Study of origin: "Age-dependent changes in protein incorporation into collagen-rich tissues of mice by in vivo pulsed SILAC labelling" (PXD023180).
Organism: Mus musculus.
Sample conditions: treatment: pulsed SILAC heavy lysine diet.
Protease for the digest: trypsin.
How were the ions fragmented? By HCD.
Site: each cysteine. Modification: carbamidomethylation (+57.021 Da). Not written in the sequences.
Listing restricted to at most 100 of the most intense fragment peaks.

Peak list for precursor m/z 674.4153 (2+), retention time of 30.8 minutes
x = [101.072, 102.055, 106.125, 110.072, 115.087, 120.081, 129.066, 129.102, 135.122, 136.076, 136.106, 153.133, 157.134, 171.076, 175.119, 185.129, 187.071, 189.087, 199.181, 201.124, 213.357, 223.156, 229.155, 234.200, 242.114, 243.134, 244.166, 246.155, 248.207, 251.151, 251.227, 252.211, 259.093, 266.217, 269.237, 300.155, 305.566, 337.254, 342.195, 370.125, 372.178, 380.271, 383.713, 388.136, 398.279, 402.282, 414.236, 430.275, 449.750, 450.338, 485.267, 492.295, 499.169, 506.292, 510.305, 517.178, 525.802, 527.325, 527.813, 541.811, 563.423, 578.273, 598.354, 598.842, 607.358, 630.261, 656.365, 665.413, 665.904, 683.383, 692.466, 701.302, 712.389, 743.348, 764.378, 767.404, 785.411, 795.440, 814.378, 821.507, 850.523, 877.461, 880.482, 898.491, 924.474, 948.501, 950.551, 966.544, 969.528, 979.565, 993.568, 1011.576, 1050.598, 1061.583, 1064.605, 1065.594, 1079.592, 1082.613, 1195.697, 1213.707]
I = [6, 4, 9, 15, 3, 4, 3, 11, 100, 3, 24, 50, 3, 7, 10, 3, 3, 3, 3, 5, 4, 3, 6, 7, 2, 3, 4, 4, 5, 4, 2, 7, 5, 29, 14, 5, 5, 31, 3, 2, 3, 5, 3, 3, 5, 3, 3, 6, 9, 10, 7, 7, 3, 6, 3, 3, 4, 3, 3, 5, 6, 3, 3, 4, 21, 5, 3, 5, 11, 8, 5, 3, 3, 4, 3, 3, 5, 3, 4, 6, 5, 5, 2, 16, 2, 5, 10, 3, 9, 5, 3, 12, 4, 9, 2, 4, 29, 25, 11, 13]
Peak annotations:
| m/z | ion |
|---|---|
| 135.122 | y1-H2O |
| 153.133 | y1 |
| 337.254 | y3 |
| 1079.592 | y9 |
| 266.217 | y2 |
| 1082.613 | b9 |
| 136.106 | y1-NH3 |
| 607.358 | y10 2+ |
| 898.491 | b7 |
| 269.237 | b2 |
| 1213.707 | y10 |
| 1011.576 | b8 |
| 665.904 | parent-NH3 2+ |
| 1195.697 | b10 |
| 950.551 | y8 |
| 450.338 | y4 |
| 449.750 | b7 2+ |
| 1061.583 | y9-H2O |
| 252.211 | b2-NH3 |
| 821.507 | y7 |
| 506.292 | b8 2+ |
| 563.423 | y5 |
| 541.811 | b9 2+ |
| 692.466 | y6 |
| 380.271 | b3-H2O |
| 785.411 | b6 |
| 665.413 | parent-H2O 2+ |
| 248.207 | y2-H2O |
| 259.093 | internal-EE |
| 398.279 | b3 |
| 1065.594 | b9-NH3 |
| 598.842 | y10-NH3 2+ |
| 102.055 | immonium E |
| 767.404 | b6-H2O |
| 656.365 | b5 |
| 185.129 | internal-IA |
| 157.134 | internal-IA-CO |
| 372.178 | internal-EEL |
| 243.134 | internal-EL |
| 388.136 | internal-EEE |
| 993.568 | b8-H2O |
| 527.325 | b4 |
| 517.178 | internal-EEEE |
| 598.354 | b10 2+ |
| 880.482 | b7-H2O |
| 1064.605 | b9-H2O |
| 370.125 | internal-EEE-H2O |
| 251.227 | b2-H2O |
Candidates, best first:
1. K[+6.0201]K[+6.0201]EEEELIALK[+6.0201], firm
PTMs: a heavy SILAC label on K1, a heavy SILAC label on K2 and a heavy SILAC label on K11 | Theoretical neutral mass: 1346.8155 Da | Precursor error: +0.4 ppm | Matched intensity: 69% | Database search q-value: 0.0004 | Neutral mass: 1346.816 Da | Order not fixed by the main ion series: none